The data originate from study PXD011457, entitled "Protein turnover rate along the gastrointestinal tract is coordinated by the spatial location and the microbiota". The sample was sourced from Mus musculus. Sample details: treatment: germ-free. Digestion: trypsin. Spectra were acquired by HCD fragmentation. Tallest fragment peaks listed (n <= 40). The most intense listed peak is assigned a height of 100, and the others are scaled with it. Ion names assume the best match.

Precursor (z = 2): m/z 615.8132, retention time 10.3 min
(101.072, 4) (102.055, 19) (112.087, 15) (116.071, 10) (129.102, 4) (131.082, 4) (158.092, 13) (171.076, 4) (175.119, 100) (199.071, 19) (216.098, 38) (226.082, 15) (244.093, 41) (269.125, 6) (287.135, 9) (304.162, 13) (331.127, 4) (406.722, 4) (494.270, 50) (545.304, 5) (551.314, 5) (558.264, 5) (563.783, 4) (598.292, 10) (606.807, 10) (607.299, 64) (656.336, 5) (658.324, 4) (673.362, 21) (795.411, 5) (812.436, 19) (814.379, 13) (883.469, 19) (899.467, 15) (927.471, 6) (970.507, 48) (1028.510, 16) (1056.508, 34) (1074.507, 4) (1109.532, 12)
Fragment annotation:
- y(1) +R, 175.12
- y(2) +E, 304.16
- y(4) +QL, 545.30
- y(5) +Q, 673.36
- y(8)++ +SAR, 494.27
- b(2) +NE, 244.09
- b(3) +S, 331.13
- b(5) +AR, 558.26
- b(7) +QQ, 814.38
- b(8) +L, 927.47
- b(9) +E, 1056.51
- y(1)-NH3, 158.09
- y(2)-NH3, 287.14
- y(5)-NH3, 656.34
- y(6)-NH3, 812.44
- y(6)-NH3++, 406.72
- y(7)-NH3, 883.47
- y(8)-NH3, 970.51
- b(2)-H2O, 226.08
- a(2), 216.10
- a(8), 899.47
- a(9), 1028.51
- precursor-H2O++, 606.81
- precursor-NH3++, 607.30
- imm Q, 101.07
- imm E, 102.06
- imm R-NH3, 112.09
Proposed peptide: NESARQQLER, 0.99
Monoisotopic mass: 1229.6113 Da
Share of listed intensity explained: 87%
Organism: Mus musculus
Measured neutral mass: 1229.612 Da
Residues whose order the peaks leave open: N1-E2, A4-R5